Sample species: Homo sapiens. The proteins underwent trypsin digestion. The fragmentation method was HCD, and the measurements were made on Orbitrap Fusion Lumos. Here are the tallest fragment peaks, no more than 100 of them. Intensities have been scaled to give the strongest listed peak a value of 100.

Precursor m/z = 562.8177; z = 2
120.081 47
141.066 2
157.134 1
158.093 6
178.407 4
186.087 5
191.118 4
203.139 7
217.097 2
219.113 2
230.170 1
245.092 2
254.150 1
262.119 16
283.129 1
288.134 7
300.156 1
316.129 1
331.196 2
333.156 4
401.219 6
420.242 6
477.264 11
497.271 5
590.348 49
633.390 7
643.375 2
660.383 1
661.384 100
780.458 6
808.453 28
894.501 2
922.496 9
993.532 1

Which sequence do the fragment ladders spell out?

Precursor m/z = 562.8177, charge = 2+, neutral mass = 1123.621 Da.

Beginning at a proton (1.007), read the b ions from the N-terminus:
b1 420.242: +419.235 = D with the terminal +304.21
b2 477.264: +57.022 = G
b3 590.348: +113.084 = L/I
b4 661.384: +71.036 = A
b5 808.453: +147.069 = F
b6 922.496: +114.043 = N
b7 993.532: +71.036 = A
Going from the last b ion to the whole peptide (MH+ minus water): 113.09 = L/I

Calculated mass 1123.620 Da; matched peptide [TMTpro]-DGLAFNAL. Note that the steps do not separate L from I.

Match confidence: fairly high, 90%
Other candidates: [TMTpro]-DGLAFNAI (very low, 10%)
Matched peaks (top candidate):
ion	m/z
immonium F	120.081
internal-NA-CO	158.093
internal-NA	186.087
internal-AF-CO	191.118
y2	203.139
internal-AF	219.113
internal-FN	262.119
y3-NH3	300.156
internal-AFN	333.156
b1	420.242
b2	477.264
b3	590.348
a4	633.390
b4-H2O	643.375
b4	661.384
a5	780.458
b5	808.453
a6	894.501
b6	922.496
b7	993.532